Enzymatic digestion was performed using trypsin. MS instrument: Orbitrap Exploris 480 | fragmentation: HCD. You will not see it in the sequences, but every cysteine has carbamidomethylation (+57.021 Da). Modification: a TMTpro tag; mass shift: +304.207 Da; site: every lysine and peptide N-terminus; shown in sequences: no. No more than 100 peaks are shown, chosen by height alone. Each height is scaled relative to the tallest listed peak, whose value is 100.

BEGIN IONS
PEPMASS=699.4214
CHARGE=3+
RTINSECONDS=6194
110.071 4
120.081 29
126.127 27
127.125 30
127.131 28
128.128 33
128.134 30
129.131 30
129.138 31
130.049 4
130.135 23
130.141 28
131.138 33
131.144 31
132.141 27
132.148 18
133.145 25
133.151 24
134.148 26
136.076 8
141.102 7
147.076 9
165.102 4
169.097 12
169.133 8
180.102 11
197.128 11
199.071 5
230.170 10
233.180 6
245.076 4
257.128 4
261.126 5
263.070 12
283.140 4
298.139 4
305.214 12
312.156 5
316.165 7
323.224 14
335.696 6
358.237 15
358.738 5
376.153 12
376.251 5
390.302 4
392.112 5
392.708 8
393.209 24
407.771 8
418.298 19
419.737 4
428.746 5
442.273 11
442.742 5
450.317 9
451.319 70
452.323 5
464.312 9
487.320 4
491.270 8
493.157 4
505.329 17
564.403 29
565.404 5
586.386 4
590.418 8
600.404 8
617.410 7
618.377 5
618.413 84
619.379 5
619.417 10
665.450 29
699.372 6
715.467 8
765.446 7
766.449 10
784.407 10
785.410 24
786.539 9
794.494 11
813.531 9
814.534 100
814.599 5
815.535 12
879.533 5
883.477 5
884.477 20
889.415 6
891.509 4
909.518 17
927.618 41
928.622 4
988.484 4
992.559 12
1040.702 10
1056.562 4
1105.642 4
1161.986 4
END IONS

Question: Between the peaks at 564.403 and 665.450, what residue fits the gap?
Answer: The distance between the peaks is 101.047, which fits the residue mass of threonine (T), 101.048.

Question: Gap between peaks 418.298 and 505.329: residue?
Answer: A difference of 87.031 is observed; it matches serine (S), residue mass 87.032.

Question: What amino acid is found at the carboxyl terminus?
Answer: Lysine (K).

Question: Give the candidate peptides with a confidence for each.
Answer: {"ISLPVILM(+15.99)DETLK": 0.99}

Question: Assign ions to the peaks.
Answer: 814.534 b5 | 618.413 b3 | 451.319 y1 | 927.618 b6 | 131.138 reporter | 128.128 reporter | 131.144 reporter | 129.138 reporter | 128.134 reporter | 127.125 reporter | 129.131 reporter | 564.403 y2 | 665.450 y3 | 130.141 reporter | 127.131 reporter | 126.127 reporter | 132.141 reporter | 134.148 reporter | 133.145 reporter | 133.151 reporter | 130.135 reporter | 418.298 b1 | 132.148 reporter | 505.329 b2 | 909.518 y5 | 376.153 internal-LM(+15.99)D | 263.070 internal-M(+15.99)D | 305.214 intact tag | 992.559 y6-CH4SO | 815.535 b5 iso1 | 794.494 y4 | 197.128 internal-PV | 619.417 b3 iso1 | 1040.702 b7 | 786.539 a5 | 169.133 internal-PV-CO | 590.418 a3 | 715.467 b4 | 600.404 b3-H2O | 452.323 y1 iso1 | 565.404 y2 iso1 | 392.112 internal-M(+15.99)DE | 261.126 internal-LM(+15.99) | 245.076 internal-DE | 1105.642 y7-CH4SO | 891.509 y5-H2O | 390.302 a1 | 487.320 b2-H2O | 493.157 internal-M(+15.99)DET | 928.622 b6 iso1 | 1056.562 y6

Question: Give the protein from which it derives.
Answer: Sarcoplasmic/endoplasmic reticulum calcium ATPase 2 (ATP2A2, P16615), residues 972 to 984.

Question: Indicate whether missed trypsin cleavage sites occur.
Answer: No missed sites.